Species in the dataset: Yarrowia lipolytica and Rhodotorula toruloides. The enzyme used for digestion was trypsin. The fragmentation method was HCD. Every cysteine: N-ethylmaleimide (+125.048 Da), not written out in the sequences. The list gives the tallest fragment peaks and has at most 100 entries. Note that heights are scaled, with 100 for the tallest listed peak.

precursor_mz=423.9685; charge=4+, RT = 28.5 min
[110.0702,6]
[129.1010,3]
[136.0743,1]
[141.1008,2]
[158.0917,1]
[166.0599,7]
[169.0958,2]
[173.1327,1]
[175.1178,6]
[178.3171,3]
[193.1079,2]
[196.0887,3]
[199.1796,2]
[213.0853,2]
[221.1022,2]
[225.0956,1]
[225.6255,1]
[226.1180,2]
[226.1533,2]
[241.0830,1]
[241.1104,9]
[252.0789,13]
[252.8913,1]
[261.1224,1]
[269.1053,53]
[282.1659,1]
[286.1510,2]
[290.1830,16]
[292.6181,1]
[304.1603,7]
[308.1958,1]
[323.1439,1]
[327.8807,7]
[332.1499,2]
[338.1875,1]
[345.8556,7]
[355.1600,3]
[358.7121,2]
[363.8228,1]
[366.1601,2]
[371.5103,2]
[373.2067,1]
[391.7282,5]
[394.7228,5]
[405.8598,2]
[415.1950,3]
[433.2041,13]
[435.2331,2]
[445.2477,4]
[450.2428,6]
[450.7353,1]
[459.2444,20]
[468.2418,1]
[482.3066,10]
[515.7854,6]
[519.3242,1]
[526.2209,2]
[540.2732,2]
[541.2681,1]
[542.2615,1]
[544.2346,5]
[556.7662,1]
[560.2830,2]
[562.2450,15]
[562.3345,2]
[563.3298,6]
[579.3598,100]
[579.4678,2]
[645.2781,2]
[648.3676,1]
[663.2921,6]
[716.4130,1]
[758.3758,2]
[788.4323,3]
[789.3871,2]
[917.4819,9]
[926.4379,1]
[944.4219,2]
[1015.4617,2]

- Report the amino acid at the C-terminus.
  Arginine, R.

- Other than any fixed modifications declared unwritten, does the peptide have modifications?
  Nope.

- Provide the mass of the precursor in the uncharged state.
  Taking the proton mass 1.00728 off the m/z and then multiplying by 4 gives 1691.845 Da.

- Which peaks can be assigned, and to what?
  110.0702	immonium H
158.0917	y1-NH3
175.1178	y1
225.6255	b4^2
226.1180	internal PAG
226.1533	b2
282.1659	b5^2
286.1510	y2-H2O
304.1603	y2
323.1439	y5-H2O^2
332.1499	y5^2
355.1600	internal PAGE
394.7228	b8^2
415.1950	y3-H2O
433.2041	y3
435.2331	internal PSHL
450.2428	b4
450.7353	b9-NH3^2
459.2444	b9^2
468.2418	internal PAGEL
515.7854	b10^2
544.2346	y4-H2O
556.7662	y10-H2O^2
562.2450	y4
563.3298	b5
645.2781	y5-H2O
663.2921	y5
788.4323	b8
917.4819	b9
944.4219	y8-H2O
1015.4617	y9-H2O

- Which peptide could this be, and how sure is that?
  KPSHLPAGELTEEER (prob. 0.99)
Probable second peptide in the scan: MHPPLPR, 2+, precursor 424.23. Ions: b2 269.1053, b3 366.1601, y4 482.3066, y5 579.3598, y6 716.4130